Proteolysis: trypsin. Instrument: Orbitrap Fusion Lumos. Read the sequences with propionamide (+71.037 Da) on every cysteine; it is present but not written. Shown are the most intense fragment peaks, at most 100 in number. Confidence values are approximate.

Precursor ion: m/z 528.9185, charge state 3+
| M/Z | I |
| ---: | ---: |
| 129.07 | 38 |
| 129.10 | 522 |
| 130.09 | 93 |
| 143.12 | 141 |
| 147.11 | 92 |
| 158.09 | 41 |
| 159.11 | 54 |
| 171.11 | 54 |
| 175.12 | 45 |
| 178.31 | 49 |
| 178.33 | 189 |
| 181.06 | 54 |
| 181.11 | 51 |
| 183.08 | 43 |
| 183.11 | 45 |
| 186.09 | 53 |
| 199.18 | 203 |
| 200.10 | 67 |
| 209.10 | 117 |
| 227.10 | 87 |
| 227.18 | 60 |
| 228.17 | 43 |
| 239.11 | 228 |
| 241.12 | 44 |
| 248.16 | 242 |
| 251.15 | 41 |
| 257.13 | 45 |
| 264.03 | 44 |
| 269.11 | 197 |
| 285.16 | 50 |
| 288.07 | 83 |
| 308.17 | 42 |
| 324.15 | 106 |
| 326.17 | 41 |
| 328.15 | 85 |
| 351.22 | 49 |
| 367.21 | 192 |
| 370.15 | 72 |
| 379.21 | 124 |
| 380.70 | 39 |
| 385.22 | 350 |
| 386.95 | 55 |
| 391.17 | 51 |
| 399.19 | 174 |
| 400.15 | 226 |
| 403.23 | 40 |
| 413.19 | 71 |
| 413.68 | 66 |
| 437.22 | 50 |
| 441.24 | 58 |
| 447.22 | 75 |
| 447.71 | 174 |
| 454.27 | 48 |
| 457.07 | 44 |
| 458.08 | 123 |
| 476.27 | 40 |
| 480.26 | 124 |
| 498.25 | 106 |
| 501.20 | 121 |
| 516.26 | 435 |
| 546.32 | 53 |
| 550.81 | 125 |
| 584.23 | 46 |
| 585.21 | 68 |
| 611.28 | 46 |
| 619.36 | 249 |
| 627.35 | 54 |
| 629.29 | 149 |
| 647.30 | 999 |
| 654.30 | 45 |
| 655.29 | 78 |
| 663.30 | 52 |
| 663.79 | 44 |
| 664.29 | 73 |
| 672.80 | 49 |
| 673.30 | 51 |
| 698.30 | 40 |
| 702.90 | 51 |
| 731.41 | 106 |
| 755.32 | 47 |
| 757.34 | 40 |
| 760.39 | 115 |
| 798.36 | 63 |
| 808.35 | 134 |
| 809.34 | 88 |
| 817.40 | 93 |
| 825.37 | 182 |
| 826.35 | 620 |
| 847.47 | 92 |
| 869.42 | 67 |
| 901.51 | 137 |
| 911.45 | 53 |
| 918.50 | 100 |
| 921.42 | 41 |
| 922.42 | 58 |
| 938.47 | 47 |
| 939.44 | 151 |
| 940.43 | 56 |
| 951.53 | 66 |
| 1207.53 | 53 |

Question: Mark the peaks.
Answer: 129.07 b2 | 129.10 y1-18 | 130.09 y1-17 | 147.11 y1 | 248.16 y2 | 285.16 NGL internal | 308.17 GIH internal | 324.15 y5^2 | 351.22 a4 | 367.21 y3-18 | 370.15 MHT internal | 379.21 b4 | 380.70 y6^2 | 385.22 y3 | 400.15 MMH internal | 413.19 b8^2 | 480.26 b5 | 498.25 y4-18 | 501.20 MMHT internal | 516.26 y4 | 629.29 y5-18 | 647.30 y5 | 654.30 b6 | 663.30 y11-18^2 | 663.79 y11-17^2 | 760.39 y6 | 808.35 b8-17 | 817.40 y7 | 825.37 b8 | 921.42 b9-17

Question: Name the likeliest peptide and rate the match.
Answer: AGIHTCNGLMMHTK
Match confidence: high

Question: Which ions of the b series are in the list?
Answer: b2, b4, b5, b6 and b8.

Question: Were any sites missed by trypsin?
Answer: None present.

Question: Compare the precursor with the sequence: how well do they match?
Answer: Theory gives m/z 528.9196; the error is then -2.1 ppm.